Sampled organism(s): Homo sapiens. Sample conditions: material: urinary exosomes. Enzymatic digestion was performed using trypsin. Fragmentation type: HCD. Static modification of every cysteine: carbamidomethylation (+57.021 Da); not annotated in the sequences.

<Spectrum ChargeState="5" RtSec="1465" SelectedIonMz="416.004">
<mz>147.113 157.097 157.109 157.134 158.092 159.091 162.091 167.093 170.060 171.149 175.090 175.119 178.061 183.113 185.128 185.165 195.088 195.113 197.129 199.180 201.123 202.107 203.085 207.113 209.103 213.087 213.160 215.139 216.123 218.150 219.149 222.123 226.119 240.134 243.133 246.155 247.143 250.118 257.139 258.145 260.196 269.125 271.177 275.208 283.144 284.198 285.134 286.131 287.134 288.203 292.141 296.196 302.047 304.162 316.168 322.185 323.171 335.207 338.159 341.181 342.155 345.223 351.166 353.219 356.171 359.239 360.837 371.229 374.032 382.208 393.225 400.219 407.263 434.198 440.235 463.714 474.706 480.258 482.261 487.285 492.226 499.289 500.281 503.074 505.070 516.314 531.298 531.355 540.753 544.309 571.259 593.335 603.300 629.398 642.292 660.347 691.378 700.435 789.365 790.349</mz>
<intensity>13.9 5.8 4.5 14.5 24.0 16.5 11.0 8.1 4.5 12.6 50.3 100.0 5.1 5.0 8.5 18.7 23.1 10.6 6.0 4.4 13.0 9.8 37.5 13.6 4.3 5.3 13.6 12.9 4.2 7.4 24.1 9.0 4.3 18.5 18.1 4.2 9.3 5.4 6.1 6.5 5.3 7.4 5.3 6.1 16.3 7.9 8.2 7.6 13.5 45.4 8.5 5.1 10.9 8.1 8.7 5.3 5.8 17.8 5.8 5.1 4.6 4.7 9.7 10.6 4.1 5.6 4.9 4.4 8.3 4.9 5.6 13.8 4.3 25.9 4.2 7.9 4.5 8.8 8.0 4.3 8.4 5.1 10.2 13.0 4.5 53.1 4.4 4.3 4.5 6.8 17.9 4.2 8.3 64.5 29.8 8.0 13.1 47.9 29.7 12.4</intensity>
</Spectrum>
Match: EKLEVYFSPGHFAHGSDR 0.99
Explained intensity: 26% | Backbone bonds with an ion: 10 of 17 | Protein match: Lysophospholipase D GDPD3 (GDPD3, Q7L5L3) | Residues: 113-130 | Precursor neutral mass: 2074.984 Da | Residues whose order the peaks leave open: E1-K2, E4-S8, G15-D17
Peak annotations: 157.109 (y1-H2O), 158.092 (y1-NH3), 175.119 (y1), 240.134 (b2-H2O), 258.145 (b2), 286.131 (y5 2+), 292.141 (internal PGH), 342.155 (internal GHF), 353.219 (b3-H2O), 356.171 (internal HFA), 360.837 (y10 3+), 371.229 (b3), 434.198 (y4), 463.714 (y8 2+), 482.261 (b4-H2O), 492.226 (y9 2+), 540.753 (y10 2+), 571.259 (y5), 642.292 (y6), 789.365 (y7)